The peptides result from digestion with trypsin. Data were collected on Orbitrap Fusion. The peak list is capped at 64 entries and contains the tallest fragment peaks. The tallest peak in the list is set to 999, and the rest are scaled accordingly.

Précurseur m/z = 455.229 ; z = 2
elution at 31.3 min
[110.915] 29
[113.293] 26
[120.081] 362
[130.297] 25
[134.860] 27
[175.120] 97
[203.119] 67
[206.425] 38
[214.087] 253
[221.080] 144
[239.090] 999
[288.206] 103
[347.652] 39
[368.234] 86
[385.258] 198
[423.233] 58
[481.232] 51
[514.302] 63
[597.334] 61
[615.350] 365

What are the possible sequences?
FM(ox)TEPIR
Confidence: 0.99

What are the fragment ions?
y5	615.350
Imm-F	120.081
y3	385.258
y2	288.206
y1	175.120
y3-NH3	368.234
y4	514.302
y5-H2O	597.334
p-CH4SO 2+	423.233

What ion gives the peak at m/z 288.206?
m/z 288.206 represents y2, namely the last 2 residues (IR), charge 1+.

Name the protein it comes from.
RNA helicase (MEDL_40489, A0A8S3T0M3), residues 220 to 226.

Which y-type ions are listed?
y1, y2, y3, y4 and y5.

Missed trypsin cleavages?
None present.